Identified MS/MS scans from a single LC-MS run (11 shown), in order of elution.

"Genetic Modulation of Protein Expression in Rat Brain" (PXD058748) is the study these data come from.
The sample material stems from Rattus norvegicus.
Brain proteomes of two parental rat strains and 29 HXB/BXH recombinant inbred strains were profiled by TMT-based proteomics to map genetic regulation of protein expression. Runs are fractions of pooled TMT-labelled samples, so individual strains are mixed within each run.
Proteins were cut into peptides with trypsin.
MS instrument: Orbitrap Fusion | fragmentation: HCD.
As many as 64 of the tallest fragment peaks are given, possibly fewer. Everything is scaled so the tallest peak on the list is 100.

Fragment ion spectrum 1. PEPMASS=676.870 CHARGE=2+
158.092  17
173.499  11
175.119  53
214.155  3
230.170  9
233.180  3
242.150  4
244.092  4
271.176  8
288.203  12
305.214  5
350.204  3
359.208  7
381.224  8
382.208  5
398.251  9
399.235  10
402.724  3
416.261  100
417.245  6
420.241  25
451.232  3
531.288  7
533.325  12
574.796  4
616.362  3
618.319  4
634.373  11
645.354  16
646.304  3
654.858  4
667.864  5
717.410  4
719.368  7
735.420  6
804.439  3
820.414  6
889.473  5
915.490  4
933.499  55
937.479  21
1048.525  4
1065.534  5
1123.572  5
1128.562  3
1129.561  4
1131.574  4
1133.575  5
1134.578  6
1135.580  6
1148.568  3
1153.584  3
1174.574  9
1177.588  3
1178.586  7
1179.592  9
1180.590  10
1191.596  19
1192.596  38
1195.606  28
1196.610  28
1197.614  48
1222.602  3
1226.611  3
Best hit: [TMTpro]-DLTTSDQLR
Certainty: 99%
Peak labels:
y3 416.261
y8 933.499
y1 175.119
b1 420.241
b6 937.479
y1-NH3 158.092
y2 288.203
b2 533.325
b3 634.373
y3-NH3 399.235
y3-H2O 398.251
y2-NH3 271.176
y6 719.368
y4 531.288
y7 820.414
b4 735.420
b7 1065.534
precursor-H2O^2 667.864
cleaved tag 305.214
internal-DQ 244.092
y5 618.319
b4-H2O 717.410
y8-H2O 915.490
internal-QL 242.150
b3-H2O 616.362
b5-H2O 804.439
internal-QL-CO 214.155

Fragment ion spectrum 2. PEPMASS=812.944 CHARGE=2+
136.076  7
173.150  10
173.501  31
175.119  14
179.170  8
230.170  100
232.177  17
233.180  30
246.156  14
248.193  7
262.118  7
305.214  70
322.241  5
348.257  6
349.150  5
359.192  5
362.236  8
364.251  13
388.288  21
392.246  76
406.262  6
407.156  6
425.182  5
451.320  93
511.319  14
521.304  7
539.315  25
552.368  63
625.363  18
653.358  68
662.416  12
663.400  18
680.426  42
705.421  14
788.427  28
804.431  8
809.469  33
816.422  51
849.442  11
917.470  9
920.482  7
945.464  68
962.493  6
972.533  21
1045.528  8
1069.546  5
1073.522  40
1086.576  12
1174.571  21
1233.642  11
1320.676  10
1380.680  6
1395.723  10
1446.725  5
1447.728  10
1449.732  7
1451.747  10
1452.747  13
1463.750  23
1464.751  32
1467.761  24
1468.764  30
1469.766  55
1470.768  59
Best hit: [TMTpro]-SFNYEQTK[TMTpro]
Certainty: 99%
Peak labels:
y1 451.320
b1 392.246
cleaved tag 305.214
b5 945.464
b3 653.358
y2 552.368
b4 816.422
y3 680.426
b6 1073.522
y4 809.469
a4 788.427
b2 539.315
b7 1174.571
y5 972.533
y3-NH3 663.400
a3 625.363
a2 511.319
a1 364.251
y6 1086.576
y3-H2O 662.416
y7 1233.642
a5 917.470
precursor-NH3^2 804.431
a6 1045.528
internal-FN 262.118
immonium Y 136.076
b2-H2O 521.304
internal-NYE 407.156
internal-FNY 425.182
y6-NH3 1069.546

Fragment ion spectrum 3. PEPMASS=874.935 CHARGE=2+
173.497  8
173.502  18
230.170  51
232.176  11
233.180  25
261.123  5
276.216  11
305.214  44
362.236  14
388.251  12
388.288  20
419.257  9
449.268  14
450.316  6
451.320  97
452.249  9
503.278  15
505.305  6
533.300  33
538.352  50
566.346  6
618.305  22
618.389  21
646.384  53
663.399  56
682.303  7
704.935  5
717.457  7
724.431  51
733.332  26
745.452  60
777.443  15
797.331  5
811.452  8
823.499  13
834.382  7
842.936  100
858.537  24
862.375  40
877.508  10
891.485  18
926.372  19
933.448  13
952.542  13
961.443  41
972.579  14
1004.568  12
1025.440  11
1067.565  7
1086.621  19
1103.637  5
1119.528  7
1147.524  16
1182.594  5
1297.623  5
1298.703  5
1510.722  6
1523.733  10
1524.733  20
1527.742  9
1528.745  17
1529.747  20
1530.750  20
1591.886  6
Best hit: [TMTpro]-M[Oxidation]DDDEVWSK[TMTpro]
Certainty: 99%
Peak labels:
precursor-CH4SO^2 842.936
y1 451.320
y3 724.431
y2 538.352
cleaved tag 305.214
b6-CH4SO 961.443
b5-CH4SO 862.375
b4-CH4SO 733.332
b3-CH4SO 618.305
b5 926.372
b7-CH4SO 1147.524
b2-CH4SO 503.278
y4 823.499
y5 952.542
b6 1025.440
b1 452.249
y6 1067.565
b3 682.303
y7 1182.594
b4 797.331
y8 1297.623

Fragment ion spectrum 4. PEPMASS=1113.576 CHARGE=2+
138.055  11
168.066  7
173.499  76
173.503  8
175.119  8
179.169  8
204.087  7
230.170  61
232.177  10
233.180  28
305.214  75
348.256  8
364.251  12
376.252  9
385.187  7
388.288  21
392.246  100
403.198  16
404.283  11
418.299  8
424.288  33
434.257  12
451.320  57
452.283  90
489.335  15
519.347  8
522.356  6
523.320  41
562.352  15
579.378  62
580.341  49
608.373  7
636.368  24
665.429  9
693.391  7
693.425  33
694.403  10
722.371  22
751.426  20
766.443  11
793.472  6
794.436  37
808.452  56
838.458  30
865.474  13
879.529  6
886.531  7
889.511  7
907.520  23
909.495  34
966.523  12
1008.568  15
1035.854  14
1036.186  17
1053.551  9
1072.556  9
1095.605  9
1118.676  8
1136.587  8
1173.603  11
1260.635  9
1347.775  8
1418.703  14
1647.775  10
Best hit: [TMTpro]-FAGIDGTSTYASGDQK[TMTpro]
Certainty: 99%
Peak labels:
b1 452.283
cleaved tag 305.214
y2 579.378
y1 451.320
b5 808.452
b3 580.341
b2 523.320
y6 909.495
b4 693.425
a1 424.288
y5 838.458
y4 751.426
y2-NH3 562.352
y11 1418.703
b6 865.474
b7 966.523
y8 1173.603
b14 1647.775
y3 694.403
y7 1072.556
y9 1260.635
a4 665.429
b8 1053.551
b9-H2O 1136.587

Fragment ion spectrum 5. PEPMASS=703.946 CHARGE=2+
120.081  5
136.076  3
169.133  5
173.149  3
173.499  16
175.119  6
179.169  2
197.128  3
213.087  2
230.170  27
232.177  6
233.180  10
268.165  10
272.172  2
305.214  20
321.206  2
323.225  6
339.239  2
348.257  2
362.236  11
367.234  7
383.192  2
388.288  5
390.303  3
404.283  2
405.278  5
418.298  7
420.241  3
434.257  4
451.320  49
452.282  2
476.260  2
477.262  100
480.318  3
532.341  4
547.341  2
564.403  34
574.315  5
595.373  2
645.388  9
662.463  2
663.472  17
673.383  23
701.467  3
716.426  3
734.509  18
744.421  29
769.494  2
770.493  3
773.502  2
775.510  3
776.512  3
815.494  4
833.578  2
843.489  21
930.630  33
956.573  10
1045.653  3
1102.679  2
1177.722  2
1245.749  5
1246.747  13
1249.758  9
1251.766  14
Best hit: [TMTpro]-GDPVAVLK[TMTpro]
Certainty: 99%
Peak labels:
b2 477.262
y1 451.320
y2 564.403
y6 930.630
b5 744.421
b4 673.383
b6 843.489
cleaved tag 305.214
y4 734.509
y3 663.472
b1 362.236
b7 956.573
internal-PVA 268.165
a4 645.388
internal-PVAV 367.234
b3 574.315
internal-PV-CO 169.133
a6 815.494
internal-PVAVL 480.318
internal-PV 197.128
a5 716.426
y7 1045.653
y5 833.578
internal-DPVA 383.192
internal-DP 213.087

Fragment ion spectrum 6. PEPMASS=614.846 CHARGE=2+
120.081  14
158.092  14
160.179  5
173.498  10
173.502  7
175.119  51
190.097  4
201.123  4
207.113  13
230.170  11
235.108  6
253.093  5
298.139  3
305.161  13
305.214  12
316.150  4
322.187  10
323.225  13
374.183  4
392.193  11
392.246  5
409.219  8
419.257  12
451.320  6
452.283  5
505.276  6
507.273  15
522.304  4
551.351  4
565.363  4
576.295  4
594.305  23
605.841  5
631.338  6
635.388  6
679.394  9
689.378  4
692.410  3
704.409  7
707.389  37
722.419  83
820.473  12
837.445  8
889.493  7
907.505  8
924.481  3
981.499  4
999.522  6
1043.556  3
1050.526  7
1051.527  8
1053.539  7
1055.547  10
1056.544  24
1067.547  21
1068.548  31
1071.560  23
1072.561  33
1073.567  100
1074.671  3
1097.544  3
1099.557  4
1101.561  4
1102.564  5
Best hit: [TMTpro]-SDSLLSFR
Certainty: 99%
Peak labels:
y6 722.419
y1 175.119
b4 707.389
b3 594.305
b2 507.273
immonium F 120.081
y1-NH3 158.092
internal-SF-CO 207.113
y2-NH3 305.161
b5 820.473
cleaved tag 305.214
y3-NH3 392.193
y2 322.187
a4 679.394
y3 409.219
y7 837.445
b6 907.505
b6-H2O 889.493
y6-H2O 704.409
internal-SF 235.108
y5 635.388
y4-NH3 505.276
b1 392.246
precursor-H2O^2 605.841
y4 522.304
internal-SL 201.123
b3-H2O 576.295
internal-DSL 316.150
b4-H2O 689.378
internal-DSL-H2O 298.139

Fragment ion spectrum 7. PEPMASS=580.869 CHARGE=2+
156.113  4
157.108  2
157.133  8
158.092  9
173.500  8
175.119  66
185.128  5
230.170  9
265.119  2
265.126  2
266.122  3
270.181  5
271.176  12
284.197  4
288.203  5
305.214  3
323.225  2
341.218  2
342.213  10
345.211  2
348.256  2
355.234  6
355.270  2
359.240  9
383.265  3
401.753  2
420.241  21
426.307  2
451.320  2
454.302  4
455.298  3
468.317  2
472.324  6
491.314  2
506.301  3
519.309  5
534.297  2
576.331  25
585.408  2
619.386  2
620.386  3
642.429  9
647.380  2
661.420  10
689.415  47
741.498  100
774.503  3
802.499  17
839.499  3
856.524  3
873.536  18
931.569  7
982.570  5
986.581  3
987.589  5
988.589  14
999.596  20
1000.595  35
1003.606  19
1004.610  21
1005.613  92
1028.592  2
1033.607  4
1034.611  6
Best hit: [TMTpro]-EAALIALR
Certainty: 98%
Peak labels:
y1 175.119
b4 689.415
b3 576.331
b6 873.536
b5 802.499
y2-NH3 271.176
y3-NH3 342.213
a4 661.420
y1-NH3 158.092
y3 359.240
y4 472.324
y2 288.203
cleaved tag 305.214
a5 774.503
y4-NH3 455.298
y1-H2O 157.108
y5 585.408

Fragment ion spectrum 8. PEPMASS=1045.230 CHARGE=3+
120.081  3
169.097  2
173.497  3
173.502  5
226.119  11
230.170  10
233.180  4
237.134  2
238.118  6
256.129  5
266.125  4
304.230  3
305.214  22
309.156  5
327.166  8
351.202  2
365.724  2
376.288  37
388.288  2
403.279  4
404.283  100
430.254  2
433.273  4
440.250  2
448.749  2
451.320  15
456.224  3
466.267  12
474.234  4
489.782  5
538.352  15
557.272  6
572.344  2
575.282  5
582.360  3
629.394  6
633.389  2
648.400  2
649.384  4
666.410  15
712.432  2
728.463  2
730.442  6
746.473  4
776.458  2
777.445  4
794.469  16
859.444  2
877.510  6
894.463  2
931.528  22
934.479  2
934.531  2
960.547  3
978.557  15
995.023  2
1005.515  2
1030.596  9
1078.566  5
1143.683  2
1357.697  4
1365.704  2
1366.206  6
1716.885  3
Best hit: [TMTpro]-VPQTFTPASLASGEGNEIVHQQSK[TMTpro]
Certainty: 99%
Peak labels:
b1 404.283
a1 376.288
y5 931.528
cleaved tag 305.214
y4 794.469
y1 451.320
y3 666.410
b6 978.557
y2 538.352
y5^2 466.267
internal-PQ 226.119
y6 1030.596
internal-PQT 327.166
b3 629.394
y23^2 iso1 1366.206
b5 877.510
b4 730.442
internal-PAS-H2O 238.118
internal-PQT-H2O 309.156
internal-PAS 256.129
y18^2 1078.566
internal-PQTFT 575.282
y4-NH3 777.445
internal-PQTF 474.234
internal-HQ 266.125
y3-NH3 649.384
immonium F 120.081
b6-H2O 960.547
y13 1716.885
y23^2 1365.704
internal-PASLA 440.250
b4-H2O 712.432
y4-H2O 776.458
y14^2 894.463
internal-VH 237.134
y7 1143.683
internal-PA 169.097
y7^2 572.344
y3-H2O 648.400

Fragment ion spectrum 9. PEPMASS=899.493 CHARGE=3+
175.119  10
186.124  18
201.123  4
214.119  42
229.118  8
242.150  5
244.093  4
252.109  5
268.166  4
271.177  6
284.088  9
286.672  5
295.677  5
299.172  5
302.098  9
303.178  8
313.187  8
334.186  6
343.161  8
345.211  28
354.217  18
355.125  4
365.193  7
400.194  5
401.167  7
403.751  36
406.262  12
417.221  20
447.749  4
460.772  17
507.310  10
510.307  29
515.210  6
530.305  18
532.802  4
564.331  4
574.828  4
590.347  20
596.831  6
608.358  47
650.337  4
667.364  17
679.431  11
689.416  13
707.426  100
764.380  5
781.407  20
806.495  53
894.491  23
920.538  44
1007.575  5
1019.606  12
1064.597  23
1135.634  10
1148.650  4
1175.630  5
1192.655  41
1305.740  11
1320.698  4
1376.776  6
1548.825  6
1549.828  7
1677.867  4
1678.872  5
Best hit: [TMTpro]-TTTVVNVEGDALGAGILNHLNQR
Certainty: 99%
Peak labels:
b4 707.426
b5 806.495
b3 608.358
b6 920.538
internal-VN 214.119
y11 1192.655
y9 1064.597
y7 894.491
b3-H2O 590.347
y3 417.221
y6 781.407
internal-VN-CO 186.124
y4 530.305
y5 667.364
b4-H2O 689.416
b1 406.262
b7 1019.606
y12 1305.740
a4 679.431
b2 507.310
y10 1135.634
y1 175.119
internal-EGD-H2O 284.088
internal-EGD 302.098
internal-VVN 313.187
internal-VE 229.118
internal-NVE 343.161
y2 303.178
internal-LNH 365.193
y15 iso1 1549.828
internal-VEGD 401.167
y13 1376.776
y11^2 596.831
y15 1548.825
y5^2 334.186
internal-LGAG 299.172
y8 1007.575
internal-NH 252.109
y6-NH3 764.380
y11-NH3 1175.630
y16 iso1 1678.872
internal-ALG 242.150
y3-NH3 400.194
b8 1148.650
y7^2 447.749
y9^2 532.802
internal-GDA 244.093
y16 1677.867
b10 1320.698
internal-TV 201.123
y5-NH3 650.337

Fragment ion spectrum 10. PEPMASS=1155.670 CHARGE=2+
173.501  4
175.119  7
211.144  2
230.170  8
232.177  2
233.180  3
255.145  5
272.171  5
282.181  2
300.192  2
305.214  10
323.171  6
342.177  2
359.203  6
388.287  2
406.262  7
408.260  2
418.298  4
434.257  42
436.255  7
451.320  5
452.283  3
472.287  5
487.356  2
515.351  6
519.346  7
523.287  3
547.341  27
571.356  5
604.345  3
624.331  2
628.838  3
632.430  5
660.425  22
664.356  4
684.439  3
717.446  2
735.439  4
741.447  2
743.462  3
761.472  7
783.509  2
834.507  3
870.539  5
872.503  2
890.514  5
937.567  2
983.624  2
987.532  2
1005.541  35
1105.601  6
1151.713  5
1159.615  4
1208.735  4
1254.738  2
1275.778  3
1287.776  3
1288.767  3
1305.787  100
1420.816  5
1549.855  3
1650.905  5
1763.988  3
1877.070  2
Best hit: [TMTpro]-ELLTEDPGPAISVLVLSPR
Certainty: 99%
Peak labels:
y13 1305.787
b1 434.257
b6 1005.541
b2 547.341
b3 660.425
cleaved tag 305.214
internal-PGPAI 436.255
b4 761.472
y1 175.119
a2 519.346
a1 406.262
internal-PGPA 323.171
y3 359.203
y11 1151.713
y2-NH3 255.145
y16 1650.905
y8 870.539
b5 890.514
y2 272.171
a3 632.430
y14 1420.816
y5 571.356
y4 472.287
b8 1159.615
y12 1208.735
y13-NH3 1288.767
y13-H2O 1287.776
b4-H2O 743.462
internal-PGPAIS 523.287
y17 1763.988
y15 1549.855
y6 684.439
b5-H2O 872.503
y3-NH3 342.177
b6-H2O 987.532
y9 983.624
internal-PAI 282.181
y7 783.509
internal-ISV 300.192
y18 1877.070

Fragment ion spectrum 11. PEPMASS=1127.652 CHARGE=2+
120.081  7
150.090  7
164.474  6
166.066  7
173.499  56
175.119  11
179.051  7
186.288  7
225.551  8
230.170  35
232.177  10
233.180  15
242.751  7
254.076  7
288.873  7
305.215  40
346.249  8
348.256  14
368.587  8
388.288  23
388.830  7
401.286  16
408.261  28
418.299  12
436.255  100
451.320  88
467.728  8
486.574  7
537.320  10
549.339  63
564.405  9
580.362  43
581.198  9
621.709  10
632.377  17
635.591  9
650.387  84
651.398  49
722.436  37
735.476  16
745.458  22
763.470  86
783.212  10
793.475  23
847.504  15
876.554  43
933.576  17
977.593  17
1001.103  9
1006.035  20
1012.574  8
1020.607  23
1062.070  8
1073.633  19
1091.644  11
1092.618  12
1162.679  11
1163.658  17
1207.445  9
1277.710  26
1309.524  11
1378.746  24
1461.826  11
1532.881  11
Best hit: [TMTpro]-MLTLLGSAADIAAAAEK[TMTpro]
Certainty: 99%
Peak labels:
b1 436.255
y1 451.320
b4 763.470
b3 650.387
b2 549.339
y3 651.398
b5 876.554
y2 580.362
cleaved tag 305.215
y4 722.436
a1 408.261
b10 1277.710
y12 1378.746
b7 1020.607
y5 793.475
b4-H2O 745.458
b8-H2O 1073.633
b3-H2O 632.377
y9 1163.658
b6 933.576
y7 977.593
a4 735.476
y8 1092.618
b8 1091.644
b9 1162.679
b12 1461.826